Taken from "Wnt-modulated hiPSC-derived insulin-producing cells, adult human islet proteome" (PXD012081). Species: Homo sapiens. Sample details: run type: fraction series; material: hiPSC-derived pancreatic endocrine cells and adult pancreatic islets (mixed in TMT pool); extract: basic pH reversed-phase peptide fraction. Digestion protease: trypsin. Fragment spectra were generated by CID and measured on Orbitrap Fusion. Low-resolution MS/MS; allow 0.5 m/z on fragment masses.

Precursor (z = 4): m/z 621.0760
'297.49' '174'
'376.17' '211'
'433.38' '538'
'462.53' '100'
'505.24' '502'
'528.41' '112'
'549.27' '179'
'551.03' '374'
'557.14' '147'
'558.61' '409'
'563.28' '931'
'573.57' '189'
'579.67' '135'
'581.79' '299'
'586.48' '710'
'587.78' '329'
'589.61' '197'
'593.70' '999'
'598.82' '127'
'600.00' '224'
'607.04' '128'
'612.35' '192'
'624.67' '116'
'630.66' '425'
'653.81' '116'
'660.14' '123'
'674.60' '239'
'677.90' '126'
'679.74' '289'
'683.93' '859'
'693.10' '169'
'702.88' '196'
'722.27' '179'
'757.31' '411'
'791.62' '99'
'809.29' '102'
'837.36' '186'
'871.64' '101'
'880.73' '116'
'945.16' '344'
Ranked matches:
* [TMT6plex]-IHTGEK[TMT6plex]PYQC[Carbamidomethyl]SEC[Carbamidomethyl]GK[TMT6plex], probability 90%
Molecular formula: C98[13C]12H176N25[15N]3O32S2
Error: -0.5 ppm
Intensity explained: 59%
Backbone bonds with an ion: 8 of 14
Source protein: Zinc finger protein 260 (ZNF260, Q3ZCT1)
Protein's organism: Homo sapiens
Precursor neutral mass: 2480.275 Da
Fragment annotation: 563.28 -> b6++ or b3-H2O; 683.93 -> b13+++ or b8-H2O++; 433.38 -> y2; 505.24 -> b9+++; 630.66 -> b12+++ or y8++; 757.31 -> b9++; 558.61 -> b10+++; 945.16 -> b12++; 587.78 -> b11+++; 679.74 -> y9++; 376.17 -> y1; 702.88 -> b14+++; 837.36 -> b10++; 549.27 -> y7++; 722.27 -> y4; 297.49 -> y3++; 693.10 -> b8++; 880.73 -> b11++; 809.29 -> y5; 871.64 -> b11-H2O++; 462.53 -> b8+++ or b2-H2O